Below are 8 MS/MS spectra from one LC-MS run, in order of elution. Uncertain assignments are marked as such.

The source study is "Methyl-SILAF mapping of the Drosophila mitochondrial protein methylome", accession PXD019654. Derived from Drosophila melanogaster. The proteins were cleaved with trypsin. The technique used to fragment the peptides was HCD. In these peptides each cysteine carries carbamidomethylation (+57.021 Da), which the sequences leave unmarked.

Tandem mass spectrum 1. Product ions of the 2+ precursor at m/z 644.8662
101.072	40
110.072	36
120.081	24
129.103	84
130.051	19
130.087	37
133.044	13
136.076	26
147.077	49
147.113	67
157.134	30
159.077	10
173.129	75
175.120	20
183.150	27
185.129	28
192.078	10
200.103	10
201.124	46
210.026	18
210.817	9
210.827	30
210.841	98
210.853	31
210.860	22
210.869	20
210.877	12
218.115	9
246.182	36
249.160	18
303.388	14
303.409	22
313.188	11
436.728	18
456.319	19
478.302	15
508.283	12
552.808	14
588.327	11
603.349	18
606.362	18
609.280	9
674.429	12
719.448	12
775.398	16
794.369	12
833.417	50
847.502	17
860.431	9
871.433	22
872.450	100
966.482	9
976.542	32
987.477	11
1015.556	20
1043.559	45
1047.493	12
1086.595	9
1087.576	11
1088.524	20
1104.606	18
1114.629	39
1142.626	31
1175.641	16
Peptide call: unassigned

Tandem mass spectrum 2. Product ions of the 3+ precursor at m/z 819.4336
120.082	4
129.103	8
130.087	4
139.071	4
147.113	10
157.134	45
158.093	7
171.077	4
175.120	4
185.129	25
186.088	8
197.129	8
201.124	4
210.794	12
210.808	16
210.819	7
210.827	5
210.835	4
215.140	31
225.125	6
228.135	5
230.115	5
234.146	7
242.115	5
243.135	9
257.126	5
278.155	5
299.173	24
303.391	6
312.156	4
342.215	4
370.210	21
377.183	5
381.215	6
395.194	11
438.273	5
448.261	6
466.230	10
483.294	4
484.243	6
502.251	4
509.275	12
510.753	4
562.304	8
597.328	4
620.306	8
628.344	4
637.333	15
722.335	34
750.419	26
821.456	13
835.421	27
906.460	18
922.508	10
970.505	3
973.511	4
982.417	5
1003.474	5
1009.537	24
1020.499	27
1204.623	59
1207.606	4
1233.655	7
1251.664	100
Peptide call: ALNALCNGLM(ox)KELSTALQQFSK isolated at M+3
How sure: 0.70
Competing matches: ALNALCN(deam)GLM(ox)KELSTALQQFSK isolated at M+2 - 0.30
The extra dalton could be deamidation or an isotope peak.
Protein match: Probable enoyl-CoA hydratase, mitochondrial (Echs1, Q7JR58)
Peak labels (top candidate): 147.113 -> y1; 234.146 -> y2; 381.215 -> y3; 509.275 -> y4; 637.333 -> y5; 750.419 -> y6; 821.456 -> y7; 922.508 -> y8; 1009.537 -> y9; 1251.664 -> y11; 185.129 -> b2; 299.173 -> b3; 370.210 -> b4; 483.294 -> b5; 129.103 -> y1-H2O; 130.087 -> y1-NH3; 620.306 -> y5-NH3; 1233.655 -> y11-H2O; 157.134 -> a2; 342.215 -> a4; 158.093 -> int. NA-CO; 186.088 -> int. NA; 201.124 -> int. LS; 215.140 -> int. EL-CO; 225.125 -> int. EL-H2O; 228.135 -> int. LN; 243.135 -> int. EL; 257.126 -> int. QQ; 120.082 -> imm(F)

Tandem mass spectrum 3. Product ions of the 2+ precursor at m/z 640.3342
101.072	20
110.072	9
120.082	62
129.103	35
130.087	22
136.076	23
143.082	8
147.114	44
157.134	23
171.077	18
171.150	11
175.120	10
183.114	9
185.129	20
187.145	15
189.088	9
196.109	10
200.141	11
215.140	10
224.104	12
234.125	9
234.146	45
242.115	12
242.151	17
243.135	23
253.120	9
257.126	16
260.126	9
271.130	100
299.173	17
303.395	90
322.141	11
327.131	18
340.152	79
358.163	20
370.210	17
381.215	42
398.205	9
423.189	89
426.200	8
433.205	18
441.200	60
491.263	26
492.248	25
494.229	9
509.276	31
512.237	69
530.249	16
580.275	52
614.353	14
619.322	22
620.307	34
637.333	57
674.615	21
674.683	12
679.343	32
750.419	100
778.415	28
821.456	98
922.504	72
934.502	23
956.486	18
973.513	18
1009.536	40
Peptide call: (fo)-ELSTALQQFSK
How sure: 0.90
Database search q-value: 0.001
Protein match: Probable enoyl-CoA hydratase, mitochondrial (Echs1, Q7JR58)
Order not fixed by the main ion series: E1-L2
Peak labels: 147.114 -> y1; 234.146 -> y2; 381.215 -> y3; 509.276 -> y4; 637.333 -> y5; 750.419 -> y6; 821.456 -> y7; 922.504 -> y8; 1009.536 -> y9; 271.130 -> b2; 358.163 -> b3; 530.249 -> b5; 129.103 -> y1-H2O; 130.087 -> y1-NH3; 491.263 -> y4-H2O; 492.248 -> y4-NH3; 619.322 -> y5-H2O; 620.307 -> y5-NH3; 253.120 -> b2-H2O; 340.152 -> b3-H2O; 441.200 -> b4-H2O; 512.237 -> b5-H2O; 243.135 -> a2; 157.134 -> int. AL-CO; 171.077 -> int. ST-H2O; 185.129 -> int. AL; 189.088 -> int. ST; 242.115 -> int. STA-H2O; 242.151 -> int. LQ; 257.126 -> int. QQ; 260.126 -> int. STA; 370.210 -> int. LQQ; 101.072 -> imm(Q); 120.082 -> imm(F)

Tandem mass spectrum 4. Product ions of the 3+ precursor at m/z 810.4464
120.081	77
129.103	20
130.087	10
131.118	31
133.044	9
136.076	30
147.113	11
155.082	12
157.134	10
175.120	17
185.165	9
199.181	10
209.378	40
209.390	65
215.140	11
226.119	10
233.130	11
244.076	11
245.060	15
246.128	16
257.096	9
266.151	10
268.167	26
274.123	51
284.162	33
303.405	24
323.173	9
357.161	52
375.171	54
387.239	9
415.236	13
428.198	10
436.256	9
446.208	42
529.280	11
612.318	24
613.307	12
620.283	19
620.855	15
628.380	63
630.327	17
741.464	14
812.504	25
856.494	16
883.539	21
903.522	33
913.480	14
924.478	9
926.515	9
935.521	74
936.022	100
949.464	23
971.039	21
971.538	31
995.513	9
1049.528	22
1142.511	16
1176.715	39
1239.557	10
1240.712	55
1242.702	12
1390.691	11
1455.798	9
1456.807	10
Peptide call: ICTIAPGLFNTPM(ox)LAALPEKVR isolated at M+1
How sure: 0.98
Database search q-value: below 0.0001
Protein match: 3-hydroxyacyl-CoA dehydrogenase type-2 (scu, O18404)
Order not fixed by the main ion series: I1-C2, P6-F9, N10-T11, P12-L14, P18-V21
Peak labels: 175.120 -> y1; 628.380 -> y5; 741.464 -> y6; 812.504 -> y7; 883.539 -> y8; 1240.712 -> y11; 620.855 -> y11(2+); 1455.798 -> y13; 935.521 -> y17(2+); 971.039 -> y18(2+); 274.123 -> b2; 375.171 -> b3; 1176.715 -> y11-CH4SO; 903.522 -> y17-CH4SO(2+); 926.515 -> y17-H2O(2+); 357.161 -> b3-H2O; 246.128 -> a2; 226.119 -> int. APG; 268.167 -> int. PGL; 415.236 -> int. PGLF; 446.208 -> int. CTIA; 529.280 -> int. PGLFN; 630.327 -> int. PGLFNT; 120.081 -> imm(F); 133.044 -> imm(C(cam)); 936.022 -> y17(2+) iso1; 971.538 -> y18(2+) iso1; 1456.807 -> y13 iso1

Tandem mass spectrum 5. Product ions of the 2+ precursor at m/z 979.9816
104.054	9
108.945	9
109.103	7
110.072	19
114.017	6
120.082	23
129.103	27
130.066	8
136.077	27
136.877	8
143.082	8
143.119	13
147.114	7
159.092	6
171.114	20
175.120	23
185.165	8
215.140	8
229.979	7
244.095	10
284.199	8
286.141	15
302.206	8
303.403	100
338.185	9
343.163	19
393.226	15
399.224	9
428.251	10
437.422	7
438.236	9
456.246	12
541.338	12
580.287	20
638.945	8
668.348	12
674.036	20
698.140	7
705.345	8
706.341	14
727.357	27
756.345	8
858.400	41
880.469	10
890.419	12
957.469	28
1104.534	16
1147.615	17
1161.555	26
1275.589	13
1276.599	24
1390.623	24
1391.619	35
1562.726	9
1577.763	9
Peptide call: IGLN(deam)GIDNGFVMFNQYR
How sure: 0.90
Protein match: Acyl-coenzyme A oxidase (Acox3, B7Z028)
Order not fixed by the main ion series: I1-G2, N14-Q15
Peak labels: 175.120 -> y1; 338.185 -> y2; 580.287 -> y4; 727.357 -> y5; 858.400 -> y6; 957.469 -> y7; 1104.534 -> y8; 1161.555 -> y9; 1275.589 -> y10; 1390.623 -> y11; 171.114 -> b2; 284.199 -> b3; 399.224 -> b4; 456.246 -> b5; 438.236 -> b5-H2O; 143.119 -> a2; 428.251 -> a5; 286.141 -> int. GLN(deam); 343.163 -> int. IDN; 104.054 -> imm(M); 120.082 -> imm(F); 136.077 -> imm(Y); 1391.619 -> y11 iso1

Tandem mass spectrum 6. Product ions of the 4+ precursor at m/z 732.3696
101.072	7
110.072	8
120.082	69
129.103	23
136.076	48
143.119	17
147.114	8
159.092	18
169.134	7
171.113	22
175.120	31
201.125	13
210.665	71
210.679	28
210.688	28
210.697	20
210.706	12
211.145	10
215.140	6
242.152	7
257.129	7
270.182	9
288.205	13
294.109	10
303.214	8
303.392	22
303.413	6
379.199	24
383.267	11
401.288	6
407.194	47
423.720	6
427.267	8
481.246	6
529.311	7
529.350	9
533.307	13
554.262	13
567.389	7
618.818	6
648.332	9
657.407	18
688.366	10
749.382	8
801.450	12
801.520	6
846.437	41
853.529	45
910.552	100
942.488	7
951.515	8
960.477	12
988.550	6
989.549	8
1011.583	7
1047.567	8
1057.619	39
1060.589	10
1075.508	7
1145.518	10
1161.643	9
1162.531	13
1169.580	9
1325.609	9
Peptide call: LGISTWGLLHTMAAFYSDNPTDTEKR isolated at M+2
How sure: 0.90
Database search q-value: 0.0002
Protein match: Sulfhydryl oxidase (Alr, C0PVB3)
Order not fixed by the main ion series: L1-G2, I3-F15, T23-E24
Peak labels: 175.120 -> y1; 303.214 -> y2; 533.307 -> y4; 648.332 -> y5; 749.382 -> y6; 846.437 -> y7; 423.720 -> y7(2+); 960.477 -> y8; 1075.508 -> y9; 1162.531 -> y10; 1325.609 -> y11; 171.113 -> b2; 1145.518 -> y10-NH3; 1060.589 -> b10-H2O; 1161.643 -> b11-H2O; 143.119 -> a2; 110.072 -> imm(H); 120.082 -> imm(F); 136.076 -> imm(Y); 159.092 -> imm(W)

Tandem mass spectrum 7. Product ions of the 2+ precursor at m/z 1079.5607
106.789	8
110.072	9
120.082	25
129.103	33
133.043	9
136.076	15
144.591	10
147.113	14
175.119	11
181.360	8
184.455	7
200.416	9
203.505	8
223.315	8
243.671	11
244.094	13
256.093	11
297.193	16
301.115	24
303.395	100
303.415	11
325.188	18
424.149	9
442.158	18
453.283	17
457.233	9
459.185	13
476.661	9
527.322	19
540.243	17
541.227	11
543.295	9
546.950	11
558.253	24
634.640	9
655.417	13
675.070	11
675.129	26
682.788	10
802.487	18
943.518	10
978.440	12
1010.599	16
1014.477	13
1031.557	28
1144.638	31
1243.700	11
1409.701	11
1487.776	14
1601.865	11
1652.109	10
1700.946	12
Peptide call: GTDGQVIDEVINDFKGPGIAL
How sure: 0.90
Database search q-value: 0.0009
Order not fixed by the main ion series: G1-Q5, D8-E9, N12-D13, G16-L21
Peak labels: 527.322 -> y6; 655.417 -> y7; 802.487 -> y8; 1031.557 -> y10; 1144.638 -> y11; 1243.700 -> y12; 1487.776 -> y14; 459.185 -> b5; 558.253 -> b6; 1014.477 -> b10; 256.093 -> b3-H2O; 442.158 -> b5-NH3; 540.243 -> b6-H2O; 541.227 -> b6-NH3; 301.115 -> int. DGQ; 325.188 -> int. GPGI; 457.233 -> int. VIDE; 120.082 -> imm(F)

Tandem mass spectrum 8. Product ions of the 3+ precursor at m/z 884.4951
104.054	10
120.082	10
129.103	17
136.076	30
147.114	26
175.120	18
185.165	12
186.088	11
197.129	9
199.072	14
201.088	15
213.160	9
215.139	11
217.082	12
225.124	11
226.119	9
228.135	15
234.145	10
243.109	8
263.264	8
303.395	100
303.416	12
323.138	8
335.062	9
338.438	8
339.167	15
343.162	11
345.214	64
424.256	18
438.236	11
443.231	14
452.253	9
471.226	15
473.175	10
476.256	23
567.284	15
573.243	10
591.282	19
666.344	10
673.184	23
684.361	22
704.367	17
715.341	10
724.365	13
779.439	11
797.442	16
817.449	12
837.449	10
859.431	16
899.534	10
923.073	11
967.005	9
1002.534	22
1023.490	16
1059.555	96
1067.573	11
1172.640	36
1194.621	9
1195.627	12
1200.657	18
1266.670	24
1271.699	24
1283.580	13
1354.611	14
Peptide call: ELGGIDVLINNAGIVLGGQLIDMPTK isolated at M+1
How sure: 0.98
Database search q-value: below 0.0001
Order not fixed by the main ion series: E1-V7, I9-G13, G18-Q19, P24-T25
Peak labels: 147.114 -> y1; 345.214 -> y3; 476.256 -> y4; 591.282 -> y5; 704.367 -> y6; 817.449 -> y7; 1002.534 -> y9; 1059.555 -> y10; 1172.640 -> y11; 1271.699 -> y12; 684.361 -> b7; 797.442 -> b8; 1266.670 -> b13; 129.103 -> y1-H2O; 225.124 -> b2-H2O; 339.167 -> b4-H2O; 452.253 -> b5-H2O; 567.284 -> b6-H2O; 666.344 -> b7-H2O; 779.439 -> b8-H2O; 215.139 -> a2; 185.165 -> int. VL-CO; 186.088 -> int. NA; 213.160 -> int. VL; 228.135 -> int. IN; 243.109 -> int. NAG; 343.162 -> int. GGID; 104.054 -> imm(M)